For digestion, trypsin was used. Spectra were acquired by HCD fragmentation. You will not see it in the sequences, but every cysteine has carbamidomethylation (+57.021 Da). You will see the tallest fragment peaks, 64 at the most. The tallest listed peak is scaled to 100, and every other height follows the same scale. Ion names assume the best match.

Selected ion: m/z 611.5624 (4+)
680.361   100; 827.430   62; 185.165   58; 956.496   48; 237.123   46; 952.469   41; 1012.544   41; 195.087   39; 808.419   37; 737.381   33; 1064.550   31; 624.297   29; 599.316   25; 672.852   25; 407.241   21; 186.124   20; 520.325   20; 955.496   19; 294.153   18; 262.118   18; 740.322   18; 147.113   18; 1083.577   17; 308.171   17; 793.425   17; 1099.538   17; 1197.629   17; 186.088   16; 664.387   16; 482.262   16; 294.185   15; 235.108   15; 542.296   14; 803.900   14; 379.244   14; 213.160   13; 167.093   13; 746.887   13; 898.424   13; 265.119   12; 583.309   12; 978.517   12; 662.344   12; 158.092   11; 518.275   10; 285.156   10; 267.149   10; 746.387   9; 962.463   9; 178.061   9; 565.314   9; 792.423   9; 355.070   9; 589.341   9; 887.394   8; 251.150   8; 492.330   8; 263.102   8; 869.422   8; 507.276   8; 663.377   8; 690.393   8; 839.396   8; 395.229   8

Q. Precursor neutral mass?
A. 2442.220 Da, from (m/z − 1.00728) × 4.

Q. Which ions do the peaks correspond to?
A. 147.11 (y1 +K), 294.19 (y2 +F), 395.23 (y3 +T), 482.26 (y4 +S), 583.31 (y5 +T), 680.36 (y6 +P), 827.43 (y7 +F), 1012.54 (y9 +GK), 1083.58 (y10 +A), 542.30 (y10++), 1197.63 (y11 +N), 599.32 (y11++), 672.85 (y12++ +F), 746.39 (y13++ +F), 803.90 (y14++ +D), 962.46 (y17++ +STE), 213.16 (b2 +LV), 407.24 (b4 +GH), 520.33 (b5 +L), 952.47 (b9), 1099.54 (b10 +F), 737.38 (y13-H2O++), 589.34 (b6-H2O), 690.39 (b7-H2O), 185.17 (a2), 379.24 (a4), 492.33 (a5), 158.09 (int. NA-CO), 167.09 (int. GH-CO), 186.09 (int. NA), 186.12 (int. GK), 195.09 (int. GH), 235.11 (int. DF-CO), 251.15 (int. HL), 262.12 (int. FN), 263.10 (int. DF), 308.17 (int. GHL), 746.89 (y13++ iso1)

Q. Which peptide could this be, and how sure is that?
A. LVGHLSTEDFFNAGKFPTSTFK
Conf.: very high

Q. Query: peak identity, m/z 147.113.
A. At m/z 147.113: y1, corresponding to the last residue (K), charge 1+.

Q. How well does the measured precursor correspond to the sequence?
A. The error is -0.6 ppm, given a calculated m/z of 611.5628.

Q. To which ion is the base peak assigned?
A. m/z 680.361 represents y6, namely the last 6 residues (PTSTFK), charge 1+.

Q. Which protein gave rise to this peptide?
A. YCE I like family protein (B9G79_09095, A0A1Z3N8E5, Bdellovibrio bacteriovorus), residues 88 to 109.